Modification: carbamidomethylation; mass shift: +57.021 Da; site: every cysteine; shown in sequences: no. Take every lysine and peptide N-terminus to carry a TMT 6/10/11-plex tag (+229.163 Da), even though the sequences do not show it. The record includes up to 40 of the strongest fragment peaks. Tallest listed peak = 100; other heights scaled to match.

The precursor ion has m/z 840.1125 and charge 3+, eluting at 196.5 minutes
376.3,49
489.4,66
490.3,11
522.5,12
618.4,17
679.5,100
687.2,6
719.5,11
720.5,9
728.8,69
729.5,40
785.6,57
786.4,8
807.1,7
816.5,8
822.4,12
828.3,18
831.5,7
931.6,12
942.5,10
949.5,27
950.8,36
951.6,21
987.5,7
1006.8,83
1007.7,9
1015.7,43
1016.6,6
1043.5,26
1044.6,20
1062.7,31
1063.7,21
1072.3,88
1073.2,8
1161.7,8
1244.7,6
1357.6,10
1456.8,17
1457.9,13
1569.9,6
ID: VEN[+0.9840]QENVSNLVIDDTELK
Chance of being right: 0.45
Could also be: VENQEN[+0.9840]VSNLVIDDTELK, 0.40; VENQ[+0.9840]ENVSNLVIDDTELK, 0.10
Organism: Rattus norvegicus
Peak identities for the first candidate: 376.3 y1; 489.4 y2; 490.3 y2 isotope; 522.5 b7^2; 618.4 y3; 679.5 b10^2; 719.5 y4; 728.8 b11^2; 785.6 b12^2; 816.5 y5-H2O; 931.6 y6-H2O; 949.5 y6; 950.8 b15^2; 1006.8 b16-H2O^2; 1015.7 b16^2; 1043.5 b7; 1062.7 y7; 1063.7 y7 isotope; 1072.3 b17^2; 1161.7 y8; 1244.7 b9; 1357.6 b10; 1456.8 b11; 1457.9 b11 isotope; 1569.9 b12

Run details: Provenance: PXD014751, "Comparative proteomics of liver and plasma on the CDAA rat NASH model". Source species: Rattus norvegicus. Experimental condition: strain: Han Wistar (RjHan:WI); time: 12 weeks on diet; diet: CDAA and CSAA animals mixed in one TMT plex. The peptides result from digestion with trypsin. Instrument and fragmentation method: Orbitrap Fusion Lumos, CID. Low-resolution MS/MS; allow 0.5 m/z on fragment masses.